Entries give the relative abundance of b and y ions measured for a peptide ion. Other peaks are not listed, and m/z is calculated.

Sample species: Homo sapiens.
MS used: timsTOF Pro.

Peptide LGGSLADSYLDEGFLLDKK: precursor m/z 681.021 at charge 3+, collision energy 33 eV
275.21	259	y2
315.17	283	b4
382.24	242	y6^2+
390.23	275	y3
428.25	283	b5
475.27	245	y8^2+
503.32	300	y4
532.78	446	y9^2+
589.33	371	y10^2+
614.31	330	b7
616.40	305	y5
670.86	127	y11^2+
701.35	242	b8
714.37	289	y12^2+
763.47	264	y6
771.89	999	y13^2+
807.41	501	y14^2+
820.49	88	y7
863.95	305	y15^2+
864.41	176	b9
907.46	495	y16^2+
935.98	842	y17^2+
949.54	583	y8
964.49	647	y18^2+
977.49	39	b10
1064.56	958	y9
1092.52	165	b11
1177.65	641	y10
1221.56	127	b12
1278.58	162	b13
1340.71	66	y11
1425.65	154	b14
1427.74	182	y12
1538.74	50	b15
1542.77	294	y13
1613.81	242	y14

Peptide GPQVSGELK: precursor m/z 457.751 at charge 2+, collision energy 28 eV
260.20	497	y2
283.14	206	b3
389.24	70	y3
446.26	206	y4
526.26	251	b6
533.29	705	y5
632.36	999	y6
655.30	192	b7
760.42	260	y7
857.47	176	y8

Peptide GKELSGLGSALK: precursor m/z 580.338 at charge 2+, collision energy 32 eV
260.20	999	y2
315.17	958	b3
515.28	843	b5
645.39	884	y7
732.43	208	y8
845.51	270	y9
900.48	552	b10
974.55	728	y10